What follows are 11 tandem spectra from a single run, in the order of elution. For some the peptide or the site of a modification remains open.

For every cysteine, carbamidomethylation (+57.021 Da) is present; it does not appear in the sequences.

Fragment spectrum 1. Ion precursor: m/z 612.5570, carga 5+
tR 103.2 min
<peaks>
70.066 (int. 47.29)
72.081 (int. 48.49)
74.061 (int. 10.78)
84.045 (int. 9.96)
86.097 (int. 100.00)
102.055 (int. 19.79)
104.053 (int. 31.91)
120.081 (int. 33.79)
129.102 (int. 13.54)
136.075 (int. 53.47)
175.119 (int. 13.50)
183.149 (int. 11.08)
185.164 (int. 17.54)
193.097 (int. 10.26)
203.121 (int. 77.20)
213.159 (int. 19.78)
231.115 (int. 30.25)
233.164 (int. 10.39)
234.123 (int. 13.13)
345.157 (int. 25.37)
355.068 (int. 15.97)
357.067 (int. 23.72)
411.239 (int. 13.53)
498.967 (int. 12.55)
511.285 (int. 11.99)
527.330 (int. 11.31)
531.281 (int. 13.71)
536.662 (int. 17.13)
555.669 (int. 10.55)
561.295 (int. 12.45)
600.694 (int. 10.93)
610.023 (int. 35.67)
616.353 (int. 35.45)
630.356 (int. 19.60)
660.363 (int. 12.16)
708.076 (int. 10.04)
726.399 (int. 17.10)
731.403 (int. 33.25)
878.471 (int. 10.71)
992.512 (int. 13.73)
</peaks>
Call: RIKEIVKKHSQFIGYPITLFVEKER
Probability: 90%
Modified residues: none; Chemical formula: C143H232N38O36; Theoretical neutral mass: 3057.7491 Da
Peak labels:
70.066: immonium P
72.081: immonium V
74.061: immonium T
84.045: immonium E-H2O
86.097: immonium L/I
102.055: immonium E
120.081: immonium F
136.075: immonium Y
175.119: y1
185.164: internal IV-CO
213.159: internal IV
411.239: y10(3+)
498.967: b12(3+)
511.285: y8(2+)
527.330: b4
536.662: b13(3+)
555.669: b14(3+)
561.295: y4
610.023: b15(3+)
616.353: y10(2+)
660.363: y5
726.399: y12(2+)
731.403: y18(3+)

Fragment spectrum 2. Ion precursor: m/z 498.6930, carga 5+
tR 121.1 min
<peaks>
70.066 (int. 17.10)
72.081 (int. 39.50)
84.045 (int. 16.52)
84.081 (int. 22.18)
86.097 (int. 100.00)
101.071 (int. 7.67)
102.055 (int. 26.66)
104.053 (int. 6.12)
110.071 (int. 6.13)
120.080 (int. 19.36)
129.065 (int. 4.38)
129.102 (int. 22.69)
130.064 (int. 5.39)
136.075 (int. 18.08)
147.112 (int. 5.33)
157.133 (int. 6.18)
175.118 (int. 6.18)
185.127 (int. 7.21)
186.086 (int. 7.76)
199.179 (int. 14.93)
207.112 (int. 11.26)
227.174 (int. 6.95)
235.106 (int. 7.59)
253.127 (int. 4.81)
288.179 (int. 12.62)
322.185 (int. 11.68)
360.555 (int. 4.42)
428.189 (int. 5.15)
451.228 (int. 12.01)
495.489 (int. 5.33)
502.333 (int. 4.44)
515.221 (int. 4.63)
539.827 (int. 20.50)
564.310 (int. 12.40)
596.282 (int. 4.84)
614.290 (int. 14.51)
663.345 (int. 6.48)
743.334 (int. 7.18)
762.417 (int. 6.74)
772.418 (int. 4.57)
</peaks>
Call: KQLAQIKEMVELPLRHPALFK
Probability: 60%
Lower-ranked matches: other (confidence 40%)
Peak labels:
70.066: immonium P
72.081: immonium V
84.045: immonium E-H2O
84.081: immonium K-NH3
86.097: immonium L/I
101.071: immonium Q
102.055: immonium E
104.053: immonium M
110.071: immonium H
120.080: b2-H2O(2+)
129.102: y1-H2O
147.112: y1
157.133: internal LA-CO
185.127: internal LA
288.179: y5(2+)
539.827: y9(2+)

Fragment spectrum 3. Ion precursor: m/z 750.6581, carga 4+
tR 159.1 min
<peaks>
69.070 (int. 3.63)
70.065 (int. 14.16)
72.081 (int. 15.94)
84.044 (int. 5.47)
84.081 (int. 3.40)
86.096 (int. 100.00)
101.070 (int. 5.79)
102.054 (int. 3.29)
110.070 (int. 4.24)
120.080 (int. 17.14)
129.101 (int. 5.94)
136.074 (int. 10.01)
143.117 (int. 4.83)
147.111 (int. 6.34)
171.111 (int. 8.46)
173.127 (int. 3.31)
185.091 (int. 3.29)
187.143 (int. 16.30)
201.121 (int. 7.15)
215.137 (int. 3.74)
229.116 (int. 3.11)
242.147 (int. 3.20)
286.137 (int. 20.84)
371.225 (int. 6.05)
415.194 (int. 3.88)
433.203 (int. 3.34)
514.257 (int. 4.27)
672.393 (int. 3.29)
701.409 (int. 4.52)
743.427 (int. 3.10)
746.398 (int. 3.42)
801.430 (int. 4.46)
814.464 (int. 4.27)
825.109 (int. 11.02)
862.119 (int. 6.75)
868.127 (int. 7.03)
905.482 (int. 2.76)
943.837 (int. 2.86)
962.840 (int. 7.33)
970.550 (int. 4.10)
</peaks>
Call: IGDLQAFQGHGAGNLAGLKGRLDYLSSLK
Probability: 60%
Lower-ranked matches: other (confidence 40%)
Peak labels:
84.044: immonium Q-NH3
84.081: immonium K-NH3
86.096: immonium L/I
101.070: immonium Q
110.070: immonium H
120.080: immonium F
129.101: y1-H2O
136.074: immonium Y
143.117: a2
147.111: y1
171.111: b2
173.127: internal LS-CO
201.121: internal LS
229.116: internal DL
242.147: internal LQ
286.137: b3
746.398: parent-NH3(4+)
801.430: y23(3+)
825.109: y24(3+)
905.482: y26(3+)
943.837: y27(3+)
962.840: y28(3+)

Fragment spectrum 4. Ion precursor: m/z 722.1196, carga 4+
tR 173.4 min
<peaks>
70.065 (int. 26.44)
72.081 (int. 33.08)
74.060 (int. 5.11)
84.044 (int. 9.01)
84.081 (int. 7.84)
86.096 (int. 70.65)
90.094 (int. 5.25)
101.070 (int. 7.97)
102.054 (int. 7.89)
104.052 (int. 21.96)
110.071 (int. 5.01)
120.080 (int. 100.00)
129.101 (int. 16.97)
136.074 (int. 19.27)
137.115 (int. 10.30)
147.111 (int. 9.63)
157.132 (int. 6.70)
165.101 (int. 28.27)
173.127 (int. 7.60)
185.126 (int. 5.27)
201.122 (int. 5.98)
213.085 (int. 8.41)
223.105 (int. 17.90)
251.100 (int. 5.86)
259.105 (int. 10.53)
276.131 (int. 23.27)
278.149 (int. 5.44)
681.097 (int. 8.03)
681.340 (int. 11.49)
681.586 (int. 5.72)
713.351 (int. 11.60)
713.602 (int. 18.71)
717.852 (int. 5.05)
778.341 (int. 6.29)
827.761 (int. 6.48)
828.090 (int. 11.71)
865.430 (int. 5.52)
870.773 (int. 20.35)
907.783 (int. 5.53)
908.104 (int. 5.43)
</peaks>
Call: FQESEERPKLFEELGKQIQQYMK
Probability: 60%
Lower-ranked matches: other (confidence 40%)
Peak labels:
70.065: immonium P
74.060: y1(2+)
84.044: immonium E-H2O
84.081: immonium K-NH3
86.096: immonium L/I
101.070: immonium Q
102.054: immonium E
104.052: immonium M
120.080: immonium F
129.101: y1-H2O
136.074: immonium Y
147.111: y1
259.105: b2-NH3
276.131: b2
278.149: y2
717.852: parent-NH3(4+)
827.761: y20(3+)
828.090: y20(3+)+i
870.773: y21(3+)

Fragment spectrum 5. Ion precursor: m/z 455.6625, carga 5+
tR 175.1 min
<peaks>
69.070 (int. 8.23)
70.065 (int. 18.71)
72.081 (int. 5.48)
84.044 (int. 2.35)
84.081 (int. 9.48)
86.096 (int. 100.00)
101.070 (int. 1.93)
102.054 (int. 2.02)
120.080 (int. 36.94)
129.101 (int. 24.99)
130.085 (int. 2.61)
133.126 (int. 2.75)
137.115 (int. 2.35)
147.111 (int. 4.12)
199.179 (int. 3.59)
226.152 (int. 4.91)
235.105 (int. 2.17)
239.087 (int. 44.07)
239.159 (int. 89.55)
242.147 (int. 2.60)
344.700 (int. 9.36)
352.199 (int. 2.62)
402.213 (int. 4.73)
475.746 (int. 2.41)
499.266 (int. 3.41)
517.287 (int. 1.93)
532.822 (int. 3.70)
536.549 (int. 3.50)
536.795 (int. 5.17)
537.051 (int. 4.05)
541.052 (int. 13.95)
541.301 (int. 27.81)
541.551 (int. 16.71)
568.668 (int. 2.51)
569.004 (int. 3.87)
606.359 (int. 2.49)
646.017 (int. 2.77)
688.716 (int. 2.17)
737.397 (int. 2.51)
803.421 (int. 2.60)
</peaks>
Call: IPKIQKLLQDFFN(+0.98)GKELNK
Probability: 85%
Lower-ranked matches: other (confidence 15%)
Modified residues: deamidation on N13; Chemical formula: C106H172N26O29; Theoretical neutral mass: 2273.2784 Da
Peak labels:
70.065: immonium P
84.044: immonium E-H2O
84.081: immonium K-NH3
86.096: immonium L/I
101.070: immonium Q
102.054: immonium E
120.080: immonium F
129.101: y1-H2O
130.085: y1-NH3
147.111: y1
344.700: y6(2+)
402.213: y7(2+)
475.746: y8(2+)
646.017: y16(3+)
688.716: y17(3+)
803.421: y7

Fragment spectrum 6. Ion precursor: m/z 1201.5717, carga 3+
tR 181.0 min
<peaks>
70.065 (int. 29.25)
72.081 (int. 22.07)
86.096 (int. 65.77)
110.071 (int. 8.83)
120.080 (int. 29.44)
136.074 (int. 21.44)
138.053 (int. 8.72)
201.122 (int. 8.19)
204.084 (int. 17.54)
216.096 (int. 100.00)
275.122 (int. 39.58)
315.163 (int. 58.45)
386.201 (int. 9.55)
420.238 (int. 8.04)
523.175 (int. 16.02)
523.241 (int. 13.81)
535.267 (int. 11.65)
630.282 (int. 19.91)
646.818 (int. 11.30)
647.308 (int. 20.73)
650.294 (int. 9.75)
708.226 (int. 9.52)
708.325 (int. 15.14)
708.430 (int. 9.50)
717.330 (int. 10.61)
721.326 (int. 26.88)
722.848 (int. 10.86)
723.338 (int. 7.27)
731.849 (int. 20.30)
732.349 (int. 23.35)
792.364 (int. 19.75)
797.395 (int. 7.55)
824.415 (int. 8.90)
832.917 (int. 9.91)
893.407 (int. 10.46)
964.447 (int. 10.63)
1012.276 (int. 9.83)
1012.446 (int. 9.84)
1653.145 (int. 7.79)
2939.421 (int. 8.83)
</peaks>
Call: TNVANFPGHSGPITSIAFSEN(+0.98)GYYLATAADDSSVK
Probability: 85%
Lower-ranked matches: TNVANFPGHSGPITSIAFSENGYYLATAADDSSVK at M+1 (confidence 5%)
Modified residues: deamidation on N21; Chemical formula: C159H236N40O56; Theoretical neutral mass: 3601.6849 Da
Peak labels (best match):
70.065: immonium P
72.081: immonium V
86.096: immonium L/I
110.071: immonium H
120.080: immonium F
136.074: immonium Y
201.122: internal SI
216.096: b2
315.163: b3
386.201: b4
420.238: y4
535.267: y5
630.282: b6-NH3
646.818: b13(2+)
647.308: b6
650.294: y6
721.326: y7
731.849: b15-H2O(2+)
732.349: b15-NH3(2+)
792.364: y8
797.395: b16(2+)
832.917: b17(2+)
893.407: y9
964.447: y10

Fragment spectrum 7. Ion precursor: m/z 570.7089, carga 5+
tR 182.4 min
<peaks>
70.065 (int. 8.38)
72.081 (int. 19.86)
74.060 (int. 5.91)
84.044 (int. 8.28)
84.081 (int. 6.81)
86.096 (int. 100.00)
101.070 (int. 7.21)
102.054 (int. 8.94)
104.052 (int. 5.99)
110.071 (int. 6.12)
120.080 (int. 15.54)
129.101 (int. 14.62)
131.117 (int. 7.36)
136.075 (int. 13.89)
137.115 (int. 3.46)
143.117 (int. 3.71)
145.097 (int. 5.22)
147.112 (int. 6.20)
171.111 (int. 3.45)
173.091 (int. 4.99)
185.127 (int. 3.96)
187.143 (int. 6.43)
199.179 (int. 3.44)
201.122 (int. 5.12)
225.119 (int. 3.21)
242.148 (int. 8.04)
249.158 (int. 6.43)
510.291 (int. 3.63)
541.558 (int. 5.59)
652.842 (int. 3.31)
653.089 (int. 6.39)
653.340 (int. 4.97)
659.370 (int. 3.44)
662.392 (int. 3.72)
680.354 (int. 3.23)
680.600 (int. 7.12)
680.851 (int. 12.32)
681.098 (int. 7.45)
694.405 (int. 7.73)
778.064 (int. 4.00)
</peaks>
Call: LQYLSSKFQMHVLLNEMKELAAQK
Probability: 60%
Lower-ranked matches: other (confidence 40%)
Peak labels:
72.081: immonium V
74.060: y1(2+)
84.044: immonium E-H2O
84.081: immonium K-NH3
86.096: immonium L/I
101.070: immonium Q
102.054: immonium E
104.052: immonium M
110.071: immonium H
120.080: immonium F
129.101: y1-H2O
136.075: immonium Y
147.112: y1
185.127: internal LA
201.122: internal LS
225.119: b2-NH3
242.148: b2
659.370: y6
778.064: y20(3+)

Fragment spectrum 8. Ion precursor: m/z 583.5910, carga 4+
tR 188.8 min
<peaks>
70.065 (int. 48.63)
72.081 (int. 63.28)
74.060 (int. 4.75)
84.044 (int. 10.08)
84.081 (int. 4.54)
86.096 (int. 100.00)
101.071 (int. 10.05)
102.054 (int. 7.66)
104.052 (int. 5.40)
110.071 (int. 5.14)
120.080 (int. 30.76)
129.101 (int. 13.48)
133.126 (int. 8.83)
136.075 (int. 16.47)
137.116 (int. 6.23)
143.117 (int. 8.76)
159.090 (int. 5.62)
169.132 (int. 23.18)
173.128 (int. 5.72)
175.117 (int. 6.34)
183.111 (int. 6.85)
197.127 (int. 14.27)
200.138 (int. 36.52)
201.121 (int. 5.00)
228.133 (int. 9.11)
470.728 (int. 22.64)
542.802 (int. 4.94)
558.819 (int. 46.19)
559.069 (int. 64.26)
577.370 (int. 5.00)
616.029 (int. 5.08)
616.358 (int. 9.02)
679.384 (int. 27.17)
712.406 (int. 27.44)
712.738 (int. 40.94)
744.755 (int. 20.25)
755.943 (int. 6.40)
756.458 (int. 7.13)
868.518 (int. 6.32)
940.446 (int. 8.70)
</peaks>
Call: VPVGDQPKDIELQIRELILR
Probability: 90%
Modified residues: none; Chemical formula: C104H179N29O31; Theoretical neutral mass: 2330.3322 Da
Peak labels:
70.065: immonium P
72.081: immonium V
84.044: immonium E-H2O
84.081: immonium K-NH3
86.096: immonium L/I
101.071: immonium Q
102.054: immonium E
169.132: a2
175.117: y1
197.127: b2
558.819: y19(4+)
559.069: y19(4+)+i
577.370: y9(2+)
679.384: y17(3+)
712.406: y18(3+)
712.738: y18(3+)+i
744.755: y19(3+)
755.943: y12(2+)
868.518: y14(2+)

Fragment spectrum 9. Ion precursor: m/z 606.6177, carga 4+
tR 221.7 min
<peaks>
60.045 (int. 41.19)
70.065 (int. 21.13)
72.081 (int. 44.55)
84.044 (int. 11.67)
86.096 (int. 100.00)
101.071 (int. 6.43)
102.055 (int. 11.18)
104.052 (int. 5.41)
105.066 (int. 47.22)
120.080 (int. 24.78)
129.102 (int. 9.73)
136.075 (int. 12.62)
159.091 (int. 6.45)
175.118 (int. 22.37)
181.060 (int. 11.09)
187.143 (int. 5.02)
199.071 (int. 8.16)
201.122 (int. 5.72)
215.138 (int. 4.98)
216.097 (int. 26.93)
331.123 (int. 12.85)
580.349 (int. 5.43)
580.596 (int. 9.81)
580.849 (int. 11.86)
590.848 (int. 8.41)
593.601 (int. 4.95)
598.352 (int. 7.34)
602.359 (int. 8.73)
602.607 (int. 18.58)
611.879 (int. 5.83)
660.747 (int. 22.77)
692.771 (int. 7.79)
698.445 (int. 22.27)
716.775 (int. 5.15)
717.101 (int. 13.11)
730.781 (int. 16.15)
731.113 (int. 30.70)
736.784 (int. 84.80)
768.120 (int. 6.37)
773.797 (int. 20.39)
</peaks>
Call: SQDIYLRLLVKLYRFLARR
Probability: 90%
Modified residues: none; Chemical formula: C113H187N33O26; Theoretical neutral mass: 2422.4325 Da
Peak labels:
60.045: a1
72.081: immonium V
84.044: immonium Q-NH3
86.096: immonium L/I
101.071: immonium Q
120.080: immonium F
136.075: immonium Y
175.118: y1
199.071: b2-NH3
216.097: b2
331.123: b3
602.359: parent-NH3(4+)
602.607: parent-NH3(4+)+i
611.879: y9(2+)
660.747: y15(3+)
698.445: y16(3+)
736.784: y17(3+)

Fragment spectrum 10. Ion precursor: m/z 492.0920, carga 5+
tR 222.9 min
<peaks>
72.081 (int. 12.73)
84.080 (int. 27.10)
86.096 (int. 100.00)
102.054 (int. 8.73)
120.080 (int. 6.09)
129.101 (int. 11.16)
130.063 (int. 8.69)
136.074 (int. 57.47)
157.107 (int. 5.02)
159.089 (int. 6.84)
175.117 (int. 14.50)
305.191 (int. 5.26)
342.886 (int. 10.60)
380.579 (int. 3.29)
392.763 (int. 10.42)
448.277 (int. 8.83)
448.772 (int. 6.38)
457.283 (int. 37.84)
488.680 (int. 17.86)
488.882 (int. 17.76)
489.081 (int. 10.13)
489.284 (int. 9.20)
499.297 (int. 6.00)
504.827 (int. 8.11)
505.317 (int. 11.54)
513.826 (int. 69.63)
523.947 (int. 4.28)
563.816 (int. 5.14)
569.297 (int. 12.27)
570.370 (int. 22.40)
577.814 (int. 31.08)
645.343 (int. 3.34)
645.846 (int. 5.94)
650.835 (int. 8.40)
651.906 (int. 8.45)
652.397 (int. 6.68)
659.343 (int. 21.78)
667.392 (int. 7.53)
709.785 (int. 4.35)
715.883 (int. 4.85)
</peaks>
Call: KDNVIRLWEYLLELLRARR
Probability: 90%
Modified residues: none; Chemical formula: C112H186N34O28; Theoretical neutral mass: 2455.4176 Da
Peak labels:
72.081: immonium V
84.080: immonium K-NH3
86.096: immonium L/I
102.054: immonium E
136.074: immonium Y
157.107: y1-H2O
159.089: immonium W
175.117: y1
305.191: y7(3+)
342.886: y8(3+)
380.579: y9(3+)
392.763: y6(2+)
448.277: y7-H2O(2+)
448.772: y7-NH3(2+)
457.283: y7(2+)
488.680: parent-NH3(5+)
488.882: parent-NH3(5+)+i
489.081: parent-NH3(5+)+2i
489.284: parent-NH3(5+)+3i
505.317: y8-NH3(2+)
513.826: y8(2+)
569.297: b9-NH3(2+)
570.370: y9(2+)
577.814: b9(2+)
650.835: b10-NH3(2+)
659.343: b10(2+)
667.392: y15(3+)
715.883: b11(2+)

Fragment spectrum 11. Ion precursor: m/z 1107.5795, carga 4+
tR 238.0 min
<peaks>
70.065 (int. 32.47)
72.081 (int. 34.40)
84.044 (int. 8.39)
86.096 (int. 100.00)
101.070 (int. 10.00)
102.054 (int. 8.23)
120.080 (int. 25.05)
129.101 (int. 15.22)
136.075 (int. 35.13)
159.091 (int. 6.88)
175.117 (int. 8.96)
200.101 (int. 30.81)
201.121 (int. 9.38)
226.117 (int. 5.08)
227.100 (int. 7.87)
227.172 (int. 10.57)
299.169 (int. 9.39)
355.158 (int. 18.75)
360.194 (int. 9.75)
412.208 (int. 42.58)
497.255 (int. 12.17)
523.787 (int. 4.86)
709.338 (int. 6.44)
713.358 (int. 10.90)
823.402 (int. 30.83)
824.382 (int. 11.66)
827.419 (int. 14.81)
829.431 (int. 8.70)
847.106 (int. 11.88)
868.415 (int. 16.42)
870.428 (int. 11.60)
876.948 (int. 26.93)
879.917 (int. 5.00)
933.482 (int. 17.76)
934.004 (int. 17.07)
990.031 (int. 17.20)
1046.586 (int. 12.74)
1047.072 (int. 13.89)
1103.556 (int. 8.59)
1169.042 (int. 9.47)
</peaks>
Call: (-17.03)-QKAEADKNDKSVKDLVILLYETALLSSGFSLEDPQTHANR
Probability: 90%
Modified residues: cyclisation to pyroglutamate on the N-terminus; Chemical formula: C194H312N52O66; Theoretical neutral mass: 4426.2656 Da
Peak labels:
70.065: immonium P
72.081: immonium V
84.044: a1
86.096: immonium L/I
101.070: immonium Q
102.054: immonium E
120.080: immonium F
136.075: immonium Y
175.117: y1
200.101: y5(3+)
201.121: internal LS
226.117: internal PQ
227.172: internal IL
360.194: y3
412.208: y7(2+)
497.255: y4
709.338: y6-NH3
713.358: b13(2+)
823.402: y7
827.419: b15(2+)
868.415: b8
876.948: b16(2+)
879.917: y16(2+)
933.482: b17(2+)
990.031: b18(2+)
1046.586: b19(2+)

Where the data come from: The analysed material came from Homo sapiens. SILAC-labelled U2OS cells treated with proteasome inhibitor or control; subcellular fractionation (cytosol, nucleus, membrane, cytoskeleton, total lysate); protein/peptide fractionation; trypsin digestion; LC-MS/MS on Q Exactive. Experimental condition: strain: U2OS; material: cells; method: SILAC labelling, Q Exactive. The protein sample was treated with trypsin for digestion. Ions fragmented via HCD.